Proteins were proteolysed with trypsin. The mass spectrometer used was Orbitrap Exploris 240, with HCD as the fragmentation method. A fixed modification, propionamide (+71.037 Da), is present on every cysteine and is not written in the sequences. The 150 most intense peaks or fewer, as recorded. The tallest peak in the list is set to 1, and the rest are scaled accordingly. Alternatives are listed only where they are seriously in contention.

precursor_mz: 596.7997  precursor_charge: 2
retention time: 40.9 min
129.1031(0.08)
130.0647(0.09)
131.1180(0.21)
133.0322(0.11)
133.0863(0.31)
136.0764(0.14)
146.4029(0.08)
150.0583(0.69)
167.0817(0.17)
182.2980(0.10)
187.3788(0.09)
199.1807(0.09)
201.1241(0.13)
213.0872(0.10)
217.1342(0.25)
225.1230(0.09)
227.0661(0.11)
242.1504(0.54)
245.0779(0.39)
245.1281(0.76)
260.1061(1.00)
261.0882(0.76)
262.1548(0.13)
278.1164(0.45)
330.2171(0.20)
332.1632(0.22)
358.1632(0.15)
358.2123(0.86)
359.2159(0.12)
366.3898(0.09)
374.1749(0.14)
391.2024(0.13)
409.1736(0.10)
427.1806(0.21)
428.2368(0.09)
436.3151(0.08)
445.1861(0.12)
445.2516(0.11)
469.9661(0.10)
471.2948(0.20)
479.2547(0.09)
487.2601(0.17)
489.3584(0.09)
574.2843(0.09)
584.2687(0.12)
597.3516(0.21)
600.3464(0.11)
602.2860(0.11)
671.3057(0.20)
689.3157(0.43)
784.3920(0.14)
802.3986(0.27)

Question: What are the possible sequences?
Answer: EDLSPFIIQM [confident]

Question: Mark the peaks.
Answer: y2-H2O 260.1061, int PFI 358.2123, y2-NH3 261.0882, y1 150.0583, y2 278.1164, b6 689.3157, b2 245.0779, b7 802.3986, int SPF 332.1632, b4-H2O 427.1806, b6-H2O 671.3057, int PFII 471.2948, y4-NH3 487.2601, b3 358.1632, b7-H2O 784.3920, y3-NH3 374.1749, y3 391.2024, int PFI 13C 359.2159, b4 445.1861, b2-H2O 227.0661

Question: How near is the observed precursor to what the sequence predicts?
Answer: Using the theoretical m/z of 596.7996, one obtains an error of +0.2 ppm.

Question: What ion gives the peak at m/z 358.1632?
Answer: At m/z 358.1632: b3, corresponding to the first 3 residues (EDL), charge 1+.